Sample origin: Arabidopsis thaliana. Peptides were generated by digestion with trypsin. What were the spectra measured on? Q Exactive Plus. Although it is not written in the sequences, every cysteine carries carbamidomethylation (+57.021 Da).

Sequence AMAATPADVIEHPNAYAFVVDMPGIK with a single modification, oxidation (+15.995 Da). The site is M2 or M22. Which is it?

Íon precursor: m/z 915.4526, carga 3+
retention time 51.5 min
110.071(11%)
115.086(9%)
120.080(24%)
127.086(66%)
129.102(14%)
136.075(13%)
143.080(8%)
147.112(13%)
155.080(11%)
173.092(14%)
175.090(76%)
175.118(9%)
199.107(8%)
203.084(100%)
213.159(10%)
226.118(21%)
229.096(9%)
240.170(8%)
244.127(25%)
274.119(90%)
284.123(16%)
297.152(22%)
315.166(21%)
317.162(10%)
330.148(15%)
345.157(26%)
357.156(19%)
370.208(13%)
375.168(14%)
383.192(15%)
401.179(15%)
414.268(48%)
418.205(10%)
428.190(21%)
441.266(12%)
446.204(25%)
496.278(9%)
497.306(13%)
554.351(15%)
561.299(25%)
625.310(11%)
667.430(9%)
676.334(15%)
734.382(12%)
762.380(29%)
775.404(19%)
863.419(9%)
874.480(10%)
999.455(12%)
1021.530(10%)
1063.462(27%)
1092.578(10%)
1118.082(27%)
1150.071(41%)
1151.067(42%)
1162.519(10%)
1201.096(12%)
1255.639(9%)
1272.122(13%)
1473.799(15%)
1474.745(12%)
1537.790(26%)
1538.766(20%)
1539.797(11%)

b2 at 203.084, b3 at 274.119 and y21++ at 1150.071 can be explained by M22 but not by M2. The site turns out to be M22: AMAATPADVIEHPNAYAFVVDM[+15.9949]PGIK.

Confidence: 0.99
Fragment assignments: 147.112 (y1); 414.268 (y4); 561.299 (y5); 676.334 (y6); 775.404 (y7); 874.480 (y8); 1021.530 (y9); 1092.578 (y10); 1255.639 (y11); 1537.790 (y14); 1150.071 (y21++); 203.084 (b2); 274.119 (b3); 345.157 (b4); 446.204 (b5); 129.102 (y1-H2O); 497.306 (y5-CH4SO); 428.190 (b5-H2O); 175.090 (a2); 317.162 (a4); 115.086 (int(AA-CO)); 127.086 (int(PG-CO)); 143.080 (int(AA)); 155.080 (int(PG)); 173.092 (int(AT)); 199.107 (int(TP)); 213.159 (int(VI)); 226.118 (int(AAT-H2O)); 244.127 (int(AAT)); 284.123 (int(PAD)); 375.168 (int(MAAT)); 383.192 (int(PADV)); 496.278 (int(PADVI)); 110.071 (immonium H); 120.080 (immonium F); 136.075 (immonium Y)